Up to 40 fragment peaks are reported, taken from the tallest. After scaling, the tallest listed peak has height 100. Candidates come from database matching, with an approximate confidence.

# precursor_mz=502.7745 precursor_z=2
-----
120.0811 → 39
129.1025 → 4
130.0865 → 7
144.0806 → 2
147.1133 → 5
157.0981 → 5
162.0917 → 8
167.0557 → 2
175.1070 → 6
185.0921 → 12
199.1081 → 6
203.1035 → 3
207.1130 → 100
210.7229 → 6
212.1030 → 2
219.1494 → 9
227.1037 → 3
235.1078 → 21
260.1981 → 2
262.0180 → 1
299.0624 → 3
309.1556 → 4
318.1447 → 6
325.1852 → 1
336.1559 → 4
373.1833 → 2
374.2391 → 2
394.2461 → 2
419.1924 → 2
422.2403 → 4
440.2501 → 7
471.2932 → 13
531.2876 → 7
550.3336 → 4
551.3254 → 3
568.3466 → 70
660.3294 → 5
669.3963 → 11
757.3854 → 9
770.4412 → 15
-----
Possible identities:
1. SFTTPPNLK (secure, 99%)
PTMs: none; Elemental formula: C46H73N11O14; Theoretical neutral mass: 1003.5338 Da; Bond coverage: 7 of 8; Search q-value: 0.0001; Protein match: Negative regulator of genetic competence ClpC/MecB (clpC, P37571); Residues: 406-414; Organism: Bacillus subtilis; Observed mass: 1003.534 Da
Labelled peaks: 147.11 -> y1 +K | 260.20 -> y2 +L | 374.24 -> y3 +N | 471.29 -> y4 +P | 568.35 -> y5 +P | 669.40 -> y6 +T | 770.44 -> y7 +T | 235.11 -> b2 +SF | 336.16 -> b3 +T | 129.10 -> y1-H2O | 130.09 -> y1-NH3 | 551.33 -> y5-NH3 | 318.14 -> b3-H2O | 419.19 -> b4-H2O | 207.11 -> a2 | 175.11 -> int. TT-CO | 185.09 -> int. TT-H2O | 199.11 -> int. TP | 203.10 -> int. TT | 212.10 -> int. PN | 309.16 -> int. PPN | 325.19 -> int. PNL | 422.24 -> int. PPNL | 120.08 -> immonium F

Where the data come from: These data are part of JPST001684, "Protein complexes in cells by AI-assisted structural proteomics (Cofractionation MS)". Taxon: Bacillus subtilis subsp. subtilis str. 168. Proteins were cut into peptides with trypsin. Analysis was carried out on Q Exactive.